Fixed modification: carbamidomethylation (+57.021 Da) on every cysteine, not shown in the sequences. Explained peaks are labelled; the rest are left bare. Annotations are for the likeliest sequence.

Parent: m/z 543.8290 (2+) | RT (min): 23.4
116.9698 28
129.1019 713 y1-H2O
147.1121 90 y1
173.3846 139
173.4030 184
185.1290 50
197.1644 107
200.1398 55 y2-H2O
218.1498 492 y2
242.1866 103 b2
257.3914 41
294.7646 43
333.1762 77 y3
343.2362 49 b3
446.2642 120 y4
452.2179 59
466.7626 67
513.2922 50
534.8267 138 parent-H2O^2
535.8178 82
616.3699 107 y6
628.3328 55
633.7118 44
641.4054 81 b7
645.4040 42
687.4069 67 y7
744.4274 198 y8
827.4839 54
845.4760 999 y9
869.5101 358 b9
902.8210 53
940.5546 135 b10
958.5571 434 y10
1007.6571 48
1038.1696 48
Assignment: KLTGAGILDAK (confidence 0.99)
PTMs: none
Elemental formula: C48H87N13O15
Calculated monoisotopic mass: 1085.6445 Da
Observed mass: 1085.643 Da
Order not shown by the fragments: G6-I7

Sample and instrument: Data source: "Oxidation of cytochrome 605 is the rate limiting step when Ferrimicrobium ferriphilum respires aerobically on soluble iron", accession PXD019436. The origin of the sample is Ferrimicrobium acidiphilum DSM 19497. Recorded for this sample: run type: fraction series; strain: DSM 19497; material: cells; fraction: basic reverse phase fraction 08. The digest was prepared with trypsin. The instrument in this experiment was Orbitrap Fusion; ions were fragmented by HCD.